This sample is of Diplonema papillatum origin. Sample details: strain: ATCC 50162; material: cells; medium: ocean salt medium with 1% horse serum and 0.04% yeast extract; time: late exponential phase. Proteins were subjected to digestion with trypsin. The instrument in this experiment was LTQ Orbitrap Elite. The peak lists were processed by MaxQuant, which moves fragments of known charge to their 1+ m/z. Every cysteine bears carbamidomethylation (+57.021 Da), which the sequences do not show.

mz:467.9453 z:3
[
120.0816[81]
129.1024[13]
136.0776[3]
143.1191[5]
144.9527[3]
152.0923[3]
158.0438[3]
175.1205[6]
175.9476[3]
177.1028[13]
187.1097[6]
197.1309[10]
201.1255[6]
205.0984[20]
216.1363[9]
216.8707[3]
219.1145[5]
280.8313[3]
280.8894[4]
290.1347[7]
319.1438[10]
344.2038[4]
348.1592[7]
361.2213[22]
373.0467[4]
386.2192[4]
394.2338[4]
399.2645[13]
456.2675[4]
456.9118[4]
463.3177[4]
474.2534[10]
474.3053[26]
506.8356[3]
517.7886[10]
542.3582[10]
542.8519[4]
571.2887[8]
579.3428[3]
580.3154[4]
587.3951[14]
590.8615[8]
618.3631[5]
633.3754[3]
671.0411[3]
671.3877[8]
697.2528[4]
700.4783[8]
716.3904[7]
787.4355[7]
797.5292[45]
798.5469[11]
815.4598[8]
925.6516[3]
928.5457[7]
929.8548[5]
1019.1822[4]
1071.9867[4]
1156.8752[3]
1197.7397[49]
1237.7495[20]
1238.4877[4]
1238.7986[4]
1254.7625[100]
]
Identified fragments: 175.12 = y1, 361.22 = y3, 474.31 = y4, 587.40 = y5, 700.48 = y6, 797.53 = y7, 399.26 = y7^2+, 463.32 = y8^2+, 506.84 = y9^2+, 542.36 = y10^2+, 1197.74 = y11, 1254.76 = y12, 205.10 = b2, 319.14 = b3, 815.46 = b8, 928.55 = b9, 590.86 = y11-17^2+, 1237.75 = y12-17, 177.10 = a2, 187.11 = int(SV), 201.13 = int(LS), 216.14 = int(SK), 120.08 = imm. F
Possible peptides:
1. FGNASKPLLLSVR | 99%
PTMs: none; Theoretical neutral mass: 1400.8140 Da; Mass error: +0.1 ppm; Share of listed intensity explained: 70%; Cleavages seen: 11 of 12; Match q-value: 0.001; Protein: Pyruvate, phosphate dikinase (A0A0B6VPV3); Position in protein: 85-97; Order not fixed by the main ion series: S11-V12